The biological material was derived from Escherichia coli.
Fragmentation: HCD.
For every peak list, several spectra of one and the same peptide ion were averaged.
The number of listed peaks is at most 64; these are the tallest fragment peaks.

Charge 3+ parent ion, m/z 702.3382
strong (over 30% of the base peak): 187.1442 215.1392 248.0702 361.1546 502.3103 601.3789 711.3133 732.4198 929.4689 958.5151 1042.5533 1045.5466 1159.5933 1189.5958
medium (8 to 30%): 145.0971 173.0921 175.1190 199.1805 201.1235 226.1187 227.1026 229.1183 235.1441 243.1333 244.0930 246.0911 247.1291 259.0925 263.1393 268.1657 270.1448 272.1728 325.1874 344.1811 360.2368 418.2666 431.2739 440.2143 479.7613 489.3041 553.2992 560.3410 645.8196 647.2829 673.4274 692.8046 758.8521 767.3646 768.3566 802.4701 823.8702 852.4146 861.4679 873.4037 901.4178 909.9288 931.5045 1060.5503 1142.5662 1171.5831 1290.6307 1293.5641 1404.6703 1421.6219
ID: ATIDGLEN[Deamidated]MNSPEMVAAKRG [0.99]
Chemical formula: C86H145N25O32S2 | Monoisotopic mass: 2103.9929 Da | Intensity explained: 35% | Cleavages seen: 11 of 19 | Organism: Escherichia coli
Marked peaks: 958.5151 is y9, 502.3103 is y5, 1045.5466 is y10, 1159.5933 is y11, 732.4198 is y7, 601.3789 is y6, 173.0921 is b2, 479.7613 is y9++, 145.0971 is a2, 431.2739 is y4, 268.1657 is b3-H2O, 553.2992 is b6-H2O, 861.4679 is y8, 1290.6307 is y12, 440.2143 is b5-H2O, 758.8521 is y14-H2O++, 360.2368 is y3, 901.4178 is y17-H2O++, 1142.5662 is y11-NH3, 645.8196 is y12++